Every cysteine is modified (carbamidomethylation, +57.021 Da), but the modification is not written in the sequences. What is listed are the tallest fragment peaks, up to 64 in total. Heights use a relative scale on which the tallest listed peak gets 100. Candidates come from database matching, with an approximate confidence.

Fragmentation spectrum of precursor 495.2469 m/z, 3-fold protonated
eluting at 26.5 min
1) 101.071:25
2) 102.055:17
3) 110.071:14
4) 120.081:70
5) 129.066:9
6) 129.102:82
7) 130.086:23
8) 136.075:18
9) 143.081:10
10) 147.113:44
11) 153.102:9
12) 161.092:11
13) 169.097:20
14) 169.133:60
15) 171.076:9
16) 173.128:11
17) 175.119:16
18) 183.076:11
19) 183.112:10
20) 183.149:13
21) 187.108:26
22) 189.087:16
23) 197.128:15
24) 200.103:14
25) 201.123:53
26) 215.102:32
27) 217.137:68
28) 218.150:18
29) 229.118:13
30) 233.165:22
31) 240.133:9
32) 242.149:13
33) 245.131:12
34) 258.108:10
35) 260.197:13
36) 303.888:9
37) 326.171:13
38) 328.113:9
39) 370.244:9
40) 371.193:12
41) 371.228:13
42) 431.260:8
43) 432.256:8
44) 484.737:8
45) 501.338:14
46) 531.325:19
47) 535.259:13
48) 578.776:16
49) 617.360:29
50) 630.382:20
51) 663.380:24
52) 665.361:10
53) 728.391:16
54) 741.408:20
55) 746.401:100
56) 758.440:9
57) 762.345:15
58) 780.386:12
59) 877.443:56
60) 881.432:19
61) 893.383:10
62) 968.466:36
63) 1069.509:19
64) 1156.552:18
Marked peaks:
- 147.11: y1 +K
- 218.15: y2 +A
- 665.36: y5 +W(kyn)KE
- 780.39: y6 +D
- 881.43: y7 +T
- 968.47: y8 +S
- 484.74: y8^2+
- 1069.51: y9 +T
- 535.26: y9^2+
- 1156.55: y10 +S
- 578.78: y10^2+
- 215.10: b2 +VD
- 129.10: y1-H2O
- 130.09: y1-NH3
- 201.12: y2-NH3
- 187.11: a2
- 102.06: imm E
Likeliest peptide: VDLSTSTDW(kyn)KEAK (probable)
Elemental formula: C63H102N16O25
Calculated mass: 1482.7202 Da
Precursor error: -0.9 ppm
Matched intensity: 32%
Source protein: ADP-ribose glycohydrolase MACROD1 (MACROD1, Q9BQ69)
Species: Homo sapiens
Stretches of unproven order: V1-D2, W9-E11

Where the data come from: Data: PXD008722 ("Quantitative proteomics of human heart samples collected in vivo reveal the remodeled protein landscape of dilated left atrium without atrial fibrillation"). Sample source (organism): Homo sapiens. Conditions of this sample: material: right atrium biopsy; clinical group: mitral valve regurgitation; fraction: 2. The protein sample was treated with trypsin for digestion. Fragmentation was carried out by HCD, with Q Exactive as the instrument.